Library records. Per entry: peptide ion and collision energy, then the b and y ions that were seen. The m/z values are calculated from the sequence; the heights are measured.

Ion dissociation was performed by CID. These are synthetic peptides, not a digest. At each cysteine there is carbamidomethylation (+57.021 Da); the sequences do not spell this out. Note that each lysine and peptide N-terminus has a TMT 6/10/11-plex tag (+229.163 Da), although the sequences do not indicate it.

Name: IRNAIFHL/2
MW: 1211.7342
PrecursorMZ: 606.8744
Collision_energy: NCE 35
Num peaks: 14
269.161 7 y2
343.254 2 b1
399.263 3 b5++
416.229 6 y3
435.751 3 y7++
472.798 10 b6++
499.355 2 b2
529.313 4 y4
541.327 100 b7++
600.350 3 y5
684.435 2 b4
797.519 8 b5
870.494 2 y7
944.588 19 b6

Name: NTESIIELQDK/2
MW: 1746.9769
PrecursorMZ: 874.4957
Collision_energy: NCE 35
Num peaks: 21
344.213 13 b1
376.276 100 y1
445.261 14 b2
491.303 21 y2
574.303 41 b3
587.848 1 y8++
619.361 26 y3
661.335 44 b4
732.445 53 y4
774.419 57 b5
861.488 26 y5
887.504 42 b6
974.572 58 y6
1016.546 67 b7
1087.656 17 y7
1129.630 32 b8
1174.688 46 y8
1257.689 17 b9
1303.731 13 y9
1372.716 83 b10
1404.778 16 y10

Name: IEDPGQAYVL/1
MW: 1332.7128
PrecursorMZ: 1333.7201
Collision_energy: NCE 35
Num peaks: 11
472.297 13 b2
587.324 100 b3
684.377 1 b4
741.398 3 b5
747.404 20 y7
862.430 2 y8
869.457 24 b6
940.494 32 b7
991.473 2 y9
1103.557 57 b8
1202.625 87 b9

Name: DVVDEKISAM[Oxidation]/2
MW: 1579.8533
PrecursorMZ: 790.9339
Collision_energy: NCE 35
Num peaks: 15
345.197 19 b1
444.266 17 b2
543.334 14 b3
572.834 24 b6++
629.376 59 b7++
658.361 92 b4
672.892 48 b8++
708.411 100 b9++
923.507 42 y6
1038.534 10 y7
1137.602 9 y8
1144.661 3 b6
1236.671 9 y9
1257.745 4 b7
1344.777 2 b8

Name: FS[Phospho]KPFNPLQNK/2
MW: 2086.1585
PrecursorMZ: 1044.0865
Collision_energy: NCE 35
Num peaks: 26
376.276 15 y1
377.239 10 b1
471.782 2 y6++
490.319 17 y2
544.237 7 b2
545.316 1 y7++
573.312 2 b5++
618.377 13 y3
731.461 4 y4
735.402 1 b8++
772.472 33 y9++
799.431 3 b9++
828.514 62 y5
855.971 65 y10++
856.452 95 b10++
901.495 9 b3
942.557 17 y6
998.548 11 b4
1145.616 5 b5
1186.678 100 y8
1259.659 20 b6
1469.796 4 b8
1543.936 34 y9
1597.854 7 b9
1710.934 1 y10
1711.897 6 b10

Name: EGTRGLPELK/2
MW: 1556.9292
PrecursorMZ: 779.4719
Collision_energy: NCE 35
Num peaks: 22
359.213 5 b1
376.276 17 y1
470.774 1 b7++
489.360 36 y2
517.282 2 b3
521.335 3 y7++
535.296 10 b8++
571.858 1 y8++
591.838 6 b9++
600.369 100 y9++
618.402 3 y3
673.383 14 b4
715.455 34 y4
730.405 6 b5
828.539 5 y5
843.489 15 b6
885.561 21 y6
940.541 1 b7
1041.662 5 y7
1069.584 32 b8
1182.668 13 b9
1199.731 5 y9

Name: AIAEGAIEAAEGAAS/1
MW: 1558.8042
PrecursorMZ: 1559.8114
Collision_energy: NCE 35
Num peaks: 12
485.328 7 b3
614.371 22 b4
671.393 26 b5
742.430 54 b6
855.514 52 b7
984.556 77 b8
1055.593 74 b9
1126.631 61 b10
1255.673 82 b11
1312.695 50 b12
1383.732 100 b13
1454.769 83 b14

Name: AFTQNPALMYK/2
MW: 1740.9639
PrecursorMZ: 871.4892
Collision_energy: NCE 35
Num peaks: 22
301.207 17 b1
376.276 23 y1
448.276 18 b2
476.280 2 y6++
539.339 38 y2
549.323 19 b3
670.380 45 y3
677.382 31 b4
721.389 3 y10++
783.464 25 y4
791.425 89 b5
854.501 31 y5
888.478 8 b6
951.553 100 y6
959.515 18 b7
1065.596 32 y7
1072.599 36 b8
1193.655 18 y8
1203.639 21 b9
1294.703 23 y9
1366.703 14 b10
1441.771 19 y10